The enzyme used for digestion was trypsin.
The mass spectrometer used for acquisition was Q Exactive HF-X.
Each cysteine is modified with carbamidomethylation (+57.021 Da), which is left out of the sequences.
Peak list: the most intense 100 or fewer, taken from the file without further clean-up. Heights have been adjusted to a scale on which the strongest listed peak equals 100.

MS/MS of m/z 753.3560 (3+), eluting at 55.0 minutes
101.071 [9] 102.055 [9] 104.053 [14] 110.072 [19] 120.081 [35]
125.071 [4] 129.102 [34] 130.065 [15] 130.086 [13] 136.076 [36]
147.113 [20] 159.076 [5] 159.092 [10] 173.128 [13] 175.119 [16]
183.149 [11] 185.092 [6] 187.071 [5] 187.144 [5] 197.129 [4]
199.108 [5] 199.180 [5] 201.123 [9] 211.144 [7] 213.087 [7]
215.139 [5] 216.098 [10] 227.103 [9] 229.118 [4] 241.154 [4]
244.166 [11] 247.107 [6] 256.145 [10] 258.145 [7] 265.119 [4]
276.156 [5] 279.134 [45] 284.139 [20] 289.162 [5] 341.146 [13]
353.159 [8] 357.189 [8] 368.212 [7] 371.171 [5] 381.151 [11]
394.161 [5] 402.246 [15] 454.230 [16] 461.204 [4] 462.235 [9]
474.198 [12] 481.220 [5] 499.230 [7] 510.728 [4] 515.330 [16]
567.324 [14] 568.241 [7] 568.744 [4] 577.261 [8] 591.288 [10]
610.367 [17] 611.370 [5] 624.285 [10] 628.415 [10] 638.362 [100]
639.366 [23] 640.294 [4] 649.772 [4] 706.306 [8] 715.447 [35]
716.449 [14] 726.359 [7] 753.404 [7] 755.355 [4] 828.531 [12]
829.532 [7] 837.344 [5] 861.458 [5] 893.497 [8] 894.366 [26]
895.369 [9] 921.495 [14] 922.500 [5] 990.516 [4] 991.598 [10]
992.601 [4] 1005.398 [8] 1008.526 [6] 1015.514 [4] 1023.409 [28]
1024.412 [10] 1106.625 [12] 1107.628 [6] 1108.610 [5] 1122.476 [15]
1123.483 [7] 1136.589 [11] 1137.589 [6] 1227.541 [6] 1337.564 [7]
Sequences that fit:
- RAEPLAPWSQVEGMEDWEK	99%
Modified residues: none | Elemental formula: C100H148N26O32S | Share of listed intensity explained: 45% | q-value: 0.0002 | Neutral mass: 2257.046 Da | Residues the ladder does not order: R1-E3, P4-L5
Assigned peaks: 147.113 -> y1, 276.156 -> y2, 462.235 -> y3, 577.261 -> y4, 706.306 -> y5, 837.344 -> y6, 894.366 -> y7, 1023.409 -> y8, 1122.476 -> y9, 1337.564 -> y11, 357.189 -> b3, 567.324 -> b5, 638.362 -> b6, 368.212 -> b7^2+, 921.495 -> b8, 1008.526 -> b9, 1136.589 -> b10, 129.102 -> y1-H2O, 130.086 -> y1-NH3, 258.145 -> y2-H2O, 1005.398 -> y8-H2O, 990.516 -> b9-H2O, 610.367 -> a6, 893.497 -> a8, 353.159 -> internal-PWS-H2O, 371.171 -> internal-PWS, 499.230 -> internal-PWSQ, 101.071 -> imm. Q, 102.055 -> imm. E, 104.053 -> imm. M, 159.092 -> imm. W, 611.370 -> a6 M+1, 639.366 -> b6 M+1, 895.369 -> y7 M+1, 922.500 -> b8 M+1, 1024.412 -> y8 M+1, 1123.483 -> y9 M+1, 1137.589 -> b10 M+1